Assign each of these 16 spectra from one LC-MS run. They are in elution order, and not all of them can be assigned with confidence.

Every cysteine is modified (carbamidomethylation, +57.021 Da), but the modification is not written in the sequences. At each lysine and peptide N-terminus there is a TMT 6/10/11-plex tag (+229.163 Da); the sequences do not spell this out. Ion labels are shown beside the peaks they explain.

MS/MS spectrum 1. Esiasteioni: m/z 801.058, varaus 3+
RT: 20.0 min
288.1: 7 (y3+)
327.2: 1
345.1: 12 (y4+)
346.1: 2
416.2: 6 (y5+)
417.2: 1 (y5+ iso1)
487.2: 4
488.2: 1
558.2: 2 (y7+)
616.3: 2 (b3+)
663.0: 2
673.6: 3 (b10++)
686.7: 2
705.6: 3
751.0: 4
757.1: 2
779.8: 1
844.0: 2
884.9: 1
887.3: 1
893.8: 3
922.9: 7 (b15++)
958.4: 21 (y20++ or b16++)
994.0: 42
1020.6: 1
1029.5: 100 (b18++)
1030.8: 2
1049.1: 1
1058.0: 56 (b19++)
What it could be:
  QEEPPPGPQRPDQSAAAAGPGD 90%
Modifications: only the fixed ones; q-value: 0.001; Observed mass: 2400.152 Da; Stretches of unproven order: Q1-E3, P4-R10, P11-A15, P20-D22

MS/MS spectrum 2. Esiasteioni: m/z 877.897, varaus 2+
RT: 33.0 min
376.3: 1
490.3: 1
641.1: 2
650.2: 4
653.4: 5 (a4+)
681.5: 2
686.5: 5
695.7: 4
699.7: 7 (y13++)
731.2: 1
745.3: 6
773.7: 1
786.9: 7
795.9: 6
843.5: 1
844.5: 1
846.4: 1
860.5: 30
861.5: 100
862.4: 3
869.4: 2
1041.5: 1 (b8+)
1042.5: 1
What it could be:
  QAHDSGTDTSCVTF 85%
Modifications: only the fixed ones; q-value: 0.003; Observed mass: 1753.779 Da; Stretches of unproven order: A2-D8, T9-F14

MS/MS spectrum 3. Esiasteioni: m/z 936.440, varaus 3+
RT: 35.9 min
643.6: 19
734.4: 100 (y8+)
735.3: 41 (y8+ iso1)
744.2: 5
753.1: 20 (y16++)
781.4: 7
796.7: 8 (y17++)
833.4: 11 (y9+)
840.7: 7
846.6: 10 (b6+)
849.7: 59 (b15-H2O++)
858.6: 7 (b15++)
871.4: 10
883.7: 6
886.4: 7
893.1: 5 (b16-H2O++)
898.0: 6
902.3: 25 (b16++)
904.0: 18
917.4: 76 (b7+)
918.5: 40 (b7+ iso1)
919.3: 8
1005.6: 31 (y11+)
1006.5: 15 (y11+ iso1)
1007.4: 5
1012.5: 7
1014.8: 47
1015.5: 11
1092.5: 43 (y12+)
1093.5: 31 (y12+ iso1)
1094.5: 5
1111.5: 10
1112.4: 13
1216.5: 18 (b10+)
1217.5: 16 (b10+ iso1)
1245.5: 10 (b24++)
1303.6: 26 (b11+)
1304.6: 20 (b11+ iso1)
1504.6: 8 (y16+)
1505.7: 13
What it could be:
  SPSEESAPTTSPESVSGS[+27.9949]VPSSGSSGR 35%
Observed mass: 2806.298 Da

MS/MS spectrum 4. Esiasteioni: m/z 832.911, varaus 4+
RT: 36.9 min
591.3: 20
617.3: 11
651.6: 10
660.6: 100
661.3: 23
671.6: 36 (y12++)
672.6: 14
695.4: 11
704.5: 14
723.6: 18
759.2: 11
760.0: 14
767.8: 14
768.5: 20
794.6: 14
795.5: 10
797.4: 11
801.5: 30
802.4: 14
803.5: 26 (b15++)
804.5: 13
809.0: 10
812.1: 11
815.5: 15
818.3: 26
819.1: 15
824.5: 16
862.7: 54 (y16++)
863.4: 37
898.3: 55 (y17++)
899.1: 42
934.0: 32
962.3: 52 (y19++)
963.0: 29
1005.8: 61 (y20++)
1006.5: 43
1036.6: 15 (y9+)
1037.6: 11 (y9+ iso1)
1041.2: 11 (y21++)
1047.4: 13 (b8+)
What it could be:
  EACPN[+0.9840]SSASNASGAAAPTLPAHPSTLTHPQR 60%
  EACPNSSASN[+0.9840]ASGAAAPTLPAHPSTLTHPQR 5%
Observed mass: 3327.615 Da

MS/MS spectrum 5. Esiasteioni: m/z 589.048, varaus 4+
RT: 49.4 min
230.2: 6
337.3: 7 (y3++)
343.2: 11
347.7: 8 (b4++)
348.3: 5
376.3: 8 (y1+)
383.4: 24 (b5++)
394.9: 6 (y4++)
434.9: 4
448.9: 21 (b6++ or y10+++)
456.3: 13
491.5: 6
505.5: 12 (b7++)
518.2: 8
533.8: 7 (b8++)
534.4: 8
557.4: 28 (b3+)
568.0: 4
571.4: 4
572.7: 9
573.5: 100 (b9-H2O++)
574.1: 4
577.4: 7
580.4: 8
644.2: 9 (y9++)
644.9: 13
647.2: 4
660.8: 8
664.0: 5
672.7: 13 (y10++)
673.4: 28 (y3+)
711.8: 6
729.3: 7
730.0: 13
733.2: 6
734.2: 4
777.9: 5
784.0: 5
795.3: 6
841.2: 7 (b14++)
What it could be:
  VLDHAMIGPEGTDN[+0.9840]CHK 95%
Modifications: deamidation on N14; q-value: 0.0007; Observed mass: 2352.163 Da; Stretches of unproven order: V1-D3, M6-I7, P9-D13, C15-H16

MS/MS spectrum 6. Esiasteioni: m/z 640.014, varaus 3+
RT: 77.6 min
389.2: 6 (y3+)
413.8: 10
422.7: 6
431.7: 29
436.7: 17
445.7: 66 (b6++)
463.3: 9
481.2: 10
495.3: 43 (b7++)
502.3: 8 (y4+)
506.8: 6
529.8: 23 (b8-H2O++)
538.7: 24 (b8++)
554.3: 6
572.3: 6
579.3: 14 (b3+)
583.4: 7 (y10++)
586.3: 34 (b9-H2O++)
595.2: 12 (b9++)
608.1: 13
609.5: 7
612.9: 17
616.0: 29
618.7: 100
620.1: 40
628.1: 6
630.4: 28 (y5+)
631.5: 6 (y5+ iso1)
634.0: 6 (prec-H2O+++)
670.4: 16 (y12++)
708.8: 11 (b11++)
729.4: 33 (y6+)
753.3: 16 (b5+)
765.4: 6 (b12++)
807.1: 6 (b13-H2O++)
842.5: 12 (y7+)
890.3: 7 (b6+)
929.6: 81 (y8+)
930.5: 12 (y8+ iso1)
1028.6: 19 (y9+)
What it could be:
  SM[+15.9949]DSSHVSLVQLTLR 99%
Modifications: oxidation on M2; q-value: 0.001; Observed mass: 1917.020 Da; Stretches of unproven order: S1-D3, T13-R15

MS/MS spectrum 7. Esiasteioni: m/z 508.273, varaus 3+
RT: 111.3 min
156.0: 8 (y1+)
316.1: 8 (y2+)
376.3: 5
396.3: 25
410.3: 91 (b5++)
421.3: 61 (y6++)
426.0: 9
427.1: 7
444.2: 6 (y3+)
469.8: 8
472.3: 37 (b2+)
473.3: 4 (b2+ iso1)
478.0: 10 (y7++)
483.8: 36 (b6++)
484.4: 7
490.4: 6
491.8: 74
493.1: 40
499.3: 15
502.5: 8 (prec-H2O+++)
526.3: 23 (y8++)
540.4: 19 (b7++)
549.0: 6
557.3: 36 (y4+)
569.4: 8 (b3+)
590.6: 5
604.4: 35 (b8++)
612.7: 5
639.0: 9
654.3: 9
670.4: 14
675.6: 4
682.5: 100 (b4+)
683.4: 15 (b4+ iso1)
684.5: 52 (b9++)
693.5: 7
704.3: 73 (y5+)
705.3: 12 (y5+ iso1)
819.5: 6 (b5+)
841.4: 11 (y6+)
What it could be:
  LEPLHFLQCH 99%
Modifications: only the fixed ones; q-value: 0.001; Observed mass: 1521.797 Da; Stretches of unproven order: L1-E2

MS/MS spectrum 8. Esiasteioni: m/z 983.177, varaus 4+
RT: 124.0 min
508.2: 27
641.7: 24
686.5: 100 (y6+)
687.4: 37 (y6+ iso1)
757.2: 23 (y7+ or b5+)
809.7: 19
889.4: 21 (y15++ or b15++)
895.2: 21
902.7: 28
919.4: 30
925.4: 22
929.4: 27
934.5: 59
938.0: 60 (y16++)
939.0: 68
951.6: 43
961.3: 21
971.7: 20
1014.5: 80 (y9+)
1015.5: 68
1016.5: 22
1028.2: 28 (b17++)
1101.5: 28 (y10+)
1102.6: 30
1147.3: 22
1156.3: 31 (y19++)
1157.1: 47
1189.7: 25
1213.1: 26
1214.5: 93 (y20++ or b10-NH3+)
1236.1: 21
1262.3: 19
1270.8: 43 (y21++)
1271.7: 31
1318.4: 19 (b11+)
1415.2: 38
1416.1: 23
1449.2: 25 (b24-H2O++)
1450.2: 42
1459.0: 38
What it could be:
  NNSPDGNTDSSALDCYNPM[+15.9949]TNQWSPCAPMSVPR at M+1 40%
  NNSPDGN[+0.9840]TDSSALDCYNPM[+15.9949]TNQWSPCAPMSVPR 15%
  N[+0.9840]NSPDGNTDSSALDCYNPM[+15.9949]TNQWSPCAPMSVPR 10%
  NN[+0.9840]SPDGNTDSSALDCYNPM[+15.9949]TNQWSPCAPMSVPR 10%
Observed mass: 3928.679 Da (M+1 peak)

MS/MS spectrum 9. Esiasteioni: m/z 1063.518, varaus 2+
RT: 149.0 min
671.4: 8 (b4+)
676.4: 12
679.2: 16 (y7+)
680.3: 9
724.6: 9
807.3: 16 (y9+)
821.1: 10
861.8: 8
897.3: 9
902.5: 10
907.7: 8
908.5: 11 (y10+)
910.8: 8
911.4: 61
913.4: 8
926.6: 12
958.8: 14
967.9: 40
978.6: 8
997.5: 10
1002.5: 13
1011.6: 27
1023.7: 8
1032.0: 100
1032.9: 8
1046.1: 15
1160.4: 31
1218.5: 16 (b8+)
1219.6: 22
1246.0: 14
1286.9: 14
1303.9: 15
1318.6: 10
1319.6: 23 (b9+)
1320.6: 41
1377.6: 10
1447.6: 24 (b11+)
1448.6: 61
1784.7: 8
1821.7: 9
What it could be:
  LSLQNCCLTGAGCGVLSS 60%
Observed mass: 2125.021 Da

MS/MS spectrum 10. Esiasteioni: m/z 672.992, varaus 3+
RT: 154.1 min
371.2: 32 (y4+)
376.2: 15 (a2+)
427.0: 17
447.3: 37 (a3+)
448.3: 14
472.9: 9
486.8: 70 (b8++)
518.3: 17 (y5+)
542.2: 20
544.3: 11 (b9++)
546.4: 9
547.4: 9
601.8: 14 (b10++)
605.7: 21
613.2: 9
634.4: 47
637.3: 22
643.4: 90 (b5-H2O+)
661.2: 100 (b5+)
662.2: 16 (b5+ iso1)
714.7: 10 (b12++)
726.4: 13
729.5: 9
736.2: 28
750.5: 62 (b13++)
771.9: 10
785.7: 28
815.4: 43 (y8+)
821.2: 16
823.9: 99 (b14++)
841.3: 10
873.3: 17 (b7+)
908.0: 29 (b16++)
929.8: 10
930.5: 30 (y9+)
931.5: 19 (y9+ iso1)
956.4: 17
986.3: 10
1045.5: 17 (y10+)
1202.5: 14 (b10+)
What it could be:
  SSAS[+27.9949]APDVDDPEAFPALA 15%
  S[+27.9949]SASAPDVDDPEAFPALA 10%
  SS[+27.9949]ASAPDVDDPEAFPALA 10%
Observed mass: 2015.954 Da

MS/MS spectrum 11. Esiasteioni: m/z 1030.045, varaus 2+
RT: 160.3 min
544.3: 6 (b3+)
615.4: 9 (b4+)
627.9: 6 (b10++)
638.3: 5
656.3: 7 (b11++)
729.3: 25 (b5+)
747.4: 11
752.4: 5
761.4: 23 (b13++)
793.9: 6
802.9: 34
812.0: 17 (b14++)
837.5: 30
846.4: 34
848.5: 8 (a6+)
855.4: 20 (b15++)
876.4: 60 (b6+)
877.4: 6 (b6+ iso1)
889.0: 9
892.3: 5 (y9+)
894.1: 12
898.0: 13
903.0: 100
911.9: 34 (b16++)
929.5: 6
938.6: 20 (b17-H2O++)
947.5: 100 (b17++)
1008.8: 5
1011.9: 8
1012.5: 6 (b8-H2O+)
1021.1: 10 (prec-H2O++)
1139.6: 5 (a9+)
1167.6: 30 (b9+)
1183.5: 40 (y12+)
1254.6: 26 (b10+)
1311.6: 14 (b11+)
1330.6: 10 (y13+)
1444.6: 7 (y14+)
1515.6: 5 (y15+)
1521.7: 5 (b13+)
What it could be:
  TNVANFPGHSGPITSIAF 99%
Modifications: only the fixed ones; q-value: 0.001; Observed mass: 2058.075 Da; Stretches of unproven order: T1-V3, P7-H9, P12-I13

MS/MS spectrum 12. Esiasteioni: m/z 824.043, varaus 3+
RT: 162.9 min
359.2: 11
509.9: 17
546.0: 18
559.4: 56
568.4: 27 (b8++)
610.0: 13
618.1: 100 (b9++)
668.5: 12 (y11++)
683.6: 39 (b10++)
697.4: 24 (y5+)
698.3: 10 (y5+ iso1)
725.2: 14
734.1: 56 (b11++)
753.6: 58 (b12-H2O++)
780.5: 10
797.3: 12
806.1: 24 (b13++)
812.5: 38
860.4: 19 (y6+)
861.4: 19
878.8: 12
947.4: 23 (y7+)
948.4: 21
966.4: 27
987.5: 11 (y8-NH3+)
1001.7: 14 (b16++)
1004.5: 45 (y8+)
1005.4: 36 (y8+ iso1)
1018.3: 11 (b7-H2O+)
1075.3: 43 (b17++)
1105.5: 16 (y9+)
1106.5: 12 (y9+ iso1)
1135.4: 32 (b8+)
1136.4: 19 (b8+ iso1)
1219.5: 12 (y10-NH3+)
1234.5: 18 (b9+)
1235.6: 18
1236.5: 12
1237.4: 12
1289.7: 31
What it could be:
  CWNGSDSVVMTGSYNNFFR 90%
Modifications: only the fixed ones; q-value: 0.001; Observed mass: 2469.107 Da; Stretches of unproven order: C1-V8, F18-R19

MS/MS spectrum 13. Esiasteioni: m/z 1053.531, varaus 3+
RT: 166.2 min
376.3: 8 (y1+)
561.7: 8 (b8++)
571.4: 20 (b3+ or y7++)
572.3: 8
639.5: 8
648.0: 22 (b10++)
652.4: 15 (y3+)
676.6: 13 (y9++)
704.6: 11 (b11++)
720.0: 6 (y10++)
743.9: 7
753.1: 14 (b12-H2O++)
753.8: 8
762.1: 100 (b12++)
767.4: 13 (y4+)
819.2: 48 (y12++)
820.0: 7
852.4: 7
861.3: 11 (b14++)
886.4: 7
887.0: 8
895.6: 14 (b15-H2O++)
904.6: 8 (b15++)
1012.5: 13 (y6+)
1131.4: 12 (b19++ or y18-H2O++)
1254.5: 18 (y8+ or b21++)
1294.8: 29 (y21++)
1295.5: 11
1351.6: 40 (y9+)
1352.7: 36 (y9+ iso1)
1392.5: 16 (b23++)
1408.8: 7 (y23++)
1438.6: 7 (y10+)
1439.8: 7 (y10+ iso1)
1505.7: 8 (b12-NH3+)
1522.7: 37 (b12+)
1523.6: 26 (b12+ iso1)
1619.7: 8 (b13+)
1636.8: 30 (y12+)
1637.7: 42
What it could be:
  LLN[+0.9840]GNHENGDLDPTSPLENMDYIK 80%
  LLNGNHEN[+0.9840]GDLDPTSPLENMDYIK 10%
Observed mass: 3157.571 Da

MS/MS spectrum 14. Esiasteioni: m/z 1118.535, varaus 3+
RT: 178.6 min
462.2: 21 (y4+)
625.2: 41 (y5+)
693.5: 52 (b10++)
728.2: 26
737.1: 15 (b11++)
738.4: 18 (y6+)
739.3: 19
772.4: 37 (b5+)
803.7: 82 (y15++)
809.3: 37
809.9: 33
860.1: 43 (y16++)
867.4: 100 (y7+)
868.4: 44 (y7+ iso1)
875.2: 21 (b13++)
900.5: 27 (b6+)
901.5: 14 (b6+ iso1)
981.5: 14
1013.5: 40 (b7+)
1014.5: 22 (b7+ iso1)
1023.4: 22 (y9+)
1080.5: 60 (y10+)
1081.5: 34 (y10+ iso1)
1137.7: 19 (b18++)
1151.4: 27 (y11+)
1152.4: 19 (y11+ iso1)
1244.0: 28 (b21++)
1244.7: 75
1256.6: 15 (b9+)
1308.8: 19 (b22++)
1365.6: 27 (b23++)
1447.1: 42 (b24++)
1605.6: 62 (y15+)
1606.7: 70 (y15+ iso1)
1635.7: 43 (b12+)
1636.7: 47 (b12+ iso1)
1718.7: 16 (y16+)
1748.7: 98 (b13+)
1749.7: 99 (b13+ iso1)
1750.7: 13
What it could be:
  NDVDVQIDQESYLPEDIAGGVEIYN[+0.9840]GDR 80%
Observed mass: 3352.583 Da

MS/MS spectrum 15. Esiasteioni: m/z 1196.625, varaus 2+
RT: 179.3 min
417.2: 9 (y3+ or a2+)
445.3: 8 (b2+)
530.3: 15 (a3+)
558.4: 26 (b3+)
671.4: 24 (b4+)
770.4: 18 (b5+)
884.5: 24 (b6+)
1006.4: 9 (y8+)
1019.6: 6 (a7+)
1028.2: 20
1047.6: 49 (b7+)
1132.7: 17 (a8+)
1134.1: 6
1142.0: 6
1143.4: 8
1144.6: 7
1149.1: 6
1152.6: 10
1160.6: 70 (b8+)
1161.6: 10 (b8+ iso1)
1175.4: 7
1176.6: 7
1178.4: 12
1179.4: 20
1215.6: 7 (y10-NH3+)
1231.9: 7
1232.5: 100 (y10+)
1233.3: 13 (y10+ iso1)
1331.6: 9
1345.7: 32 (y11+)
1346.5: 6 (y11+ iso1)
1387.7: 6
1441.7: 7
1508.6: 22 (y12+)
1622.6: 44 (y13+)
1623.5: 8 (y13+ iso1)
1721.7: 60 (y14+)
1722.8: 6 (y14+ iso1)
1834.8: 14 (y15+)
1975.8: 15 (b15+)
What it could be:
  TNLIVNYLPQ[+0.9840]NMTQDELR 60%
  TNLIVNYLPQNMTQ[+0.9840]DELR 15%
  TNLIVNYLPQN[+0.9840]MTQDELR 10%
Observed mass: 2391.235 Da

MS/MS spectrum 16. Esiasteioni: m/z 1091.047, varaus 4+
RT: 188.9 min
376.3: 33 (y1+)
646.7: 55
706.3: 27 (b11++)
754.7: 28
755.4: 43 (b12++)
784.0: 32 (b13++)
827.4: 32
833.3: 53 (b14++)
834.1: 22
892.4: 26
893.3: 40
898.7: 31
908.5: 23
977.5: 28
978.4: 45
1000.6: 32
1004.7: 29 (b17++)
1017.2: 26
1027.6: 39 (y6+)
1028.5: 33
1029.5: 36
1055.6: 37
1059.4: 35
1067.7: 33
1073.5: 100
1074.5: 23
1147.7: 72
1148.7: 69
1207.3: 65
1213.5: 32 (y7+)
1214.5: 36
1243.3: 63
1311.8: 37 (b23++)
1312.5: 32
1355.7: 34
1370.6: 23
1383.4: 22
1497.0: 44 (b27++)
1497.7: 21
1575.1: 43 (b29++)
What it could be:
  IQAEHSESGQ[+0.9840]LVGVDLNTGEPMVAAEVGVWDNYCVK 30%
  IQ[+0.9840]AEHSESGQLVGVDLNTGEPMVAAEVGVWDNYCVK 30%
  IQAEHSESGQLVGVDLNTGEPMVAAEVGVWDNYCVK at M+1 15%
Observed mass: 4360.159 Da

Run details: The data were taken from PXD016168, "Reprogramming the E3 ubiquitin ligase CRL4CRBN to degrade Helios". The sample was sourced from Homo sapiens. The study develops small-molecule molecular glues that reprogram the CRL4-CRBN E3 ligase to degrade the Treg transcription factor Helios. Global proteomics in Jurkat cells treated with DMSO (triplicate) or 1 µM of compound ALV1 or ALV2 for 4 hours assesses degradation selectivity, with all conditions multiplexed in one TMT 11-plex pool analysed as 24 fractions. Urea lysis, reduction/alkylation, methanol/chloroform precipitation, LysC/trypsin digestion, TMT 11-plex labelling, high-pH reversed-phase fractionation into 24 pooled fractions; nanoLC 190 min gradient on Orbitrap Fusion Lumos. The protease here was trypsin. These are CID spectra acquired on Orbitrap Fusion Lumos. Fragment masses are of low resolution, good to about 0.5 m/z.